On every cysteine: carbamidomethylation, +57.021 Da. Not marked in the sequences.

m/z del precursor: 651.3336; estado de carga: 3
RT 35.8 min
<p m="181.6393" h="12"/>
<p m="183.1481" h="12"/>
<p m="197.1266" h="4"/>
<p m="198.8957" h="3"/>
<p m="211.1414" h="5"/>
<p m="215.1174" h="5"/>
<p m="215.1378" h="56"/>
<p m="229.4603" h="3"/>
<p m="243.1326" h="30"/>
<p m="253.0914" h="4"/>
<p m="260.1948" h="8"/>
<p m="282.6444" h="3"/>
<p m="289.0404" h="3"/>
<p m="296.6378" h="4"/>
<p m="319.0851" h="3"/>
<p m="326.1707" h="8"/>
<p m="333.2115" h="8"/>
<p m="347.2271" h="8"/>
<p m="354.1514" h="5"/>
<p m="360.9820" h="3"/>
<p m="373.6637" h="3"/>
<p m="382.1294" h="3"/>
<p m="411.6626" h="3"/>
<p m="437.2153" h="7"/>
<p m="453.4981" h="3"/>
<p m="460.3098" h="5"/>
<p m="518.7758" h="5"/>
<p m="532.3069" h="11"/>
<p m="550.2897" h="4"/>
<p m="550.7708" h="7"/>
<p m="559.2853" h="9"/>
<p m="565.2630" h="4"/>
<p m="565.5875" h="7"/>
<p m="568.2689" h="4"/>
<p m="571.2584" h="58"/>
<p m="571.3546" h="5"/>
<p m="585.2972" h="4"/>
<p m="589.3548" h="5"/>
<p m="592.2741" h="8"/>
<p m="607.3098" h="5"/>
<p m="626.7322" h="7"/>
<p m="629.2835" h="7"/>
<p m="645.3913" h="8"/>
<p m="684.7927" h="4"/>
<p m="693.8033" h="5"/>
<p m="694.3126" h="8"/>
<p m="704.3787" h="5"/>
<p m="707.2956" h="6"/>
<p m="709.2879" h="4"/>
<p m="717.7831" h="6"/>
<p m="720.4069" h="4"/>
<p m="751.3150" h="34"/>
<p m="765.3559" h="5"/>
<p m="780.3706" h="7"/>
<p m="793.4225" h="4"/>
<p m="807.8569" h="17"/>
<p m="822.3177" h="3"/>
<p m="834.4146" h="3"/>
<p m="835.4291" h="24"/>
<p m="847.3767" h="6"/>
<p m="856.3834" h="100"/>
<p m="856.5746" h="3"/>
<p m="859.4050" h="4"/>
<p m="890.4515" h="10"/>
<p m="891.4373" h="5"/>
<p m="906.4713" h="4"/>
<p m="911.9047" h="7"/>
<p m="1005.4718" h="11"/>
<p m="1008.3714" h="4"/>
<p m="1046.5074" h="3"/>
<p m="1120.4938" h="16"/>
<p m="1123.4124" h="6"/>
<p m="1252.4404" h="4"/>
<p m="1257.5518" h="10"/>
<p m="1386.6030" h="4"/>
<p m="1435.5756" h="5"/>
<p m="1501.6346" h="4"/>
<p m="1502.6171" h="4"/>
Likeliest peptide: LAHDLGLDPNNM(+15.99)IAQSVK
ID confidence: fairly confident, 90%
Close rivals: nothing close
Modified residues: oxidation on M12
Chemical formula: C83H138N24O28S
Calculated monoisotopic mass: 1950.9833 Da
Bond coverage: 9 of 17
Species: Saccharomyces cerevisiae
Order not shown by the fragments: L1-D4, P9-N10, N11-M12, A14-Q15, S16-K18
Explained peaks:
b8 835.4291
y5 532.3069
y10²⁺ 559.2853
y3 333.2115
y6 645.3913
y10-NH3²⁺ 550.7708
b4 437.2153
b6 607.3098
y8 906.4713
b5 550.2897
b7 720.4069
b10 1046.5074
Likely co-fragmented peptide: LEPIDEHDDGEDELSIK (3+), giving b2 243.1326, y2 260.1948, y3 347.2271, y4 460.3098, y5 589.3548, y6 704.3787, y9 1005.4718, y10 1120.4938, y11 1257.5518, y12 1386.6030

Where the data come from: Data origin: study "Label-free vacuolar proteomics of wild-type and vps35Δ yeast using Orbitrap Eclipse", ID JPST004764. Origin (species): Saccharomyces cerevisiae. Conditions of this sample: strain: BY4741; material: isolated vacuoles; genotype: vps35 deletion; time: stationary phase. The proteins had been digested by trypsin. Which instrument and fragmentation? Orbitrap Eclipse and HCD.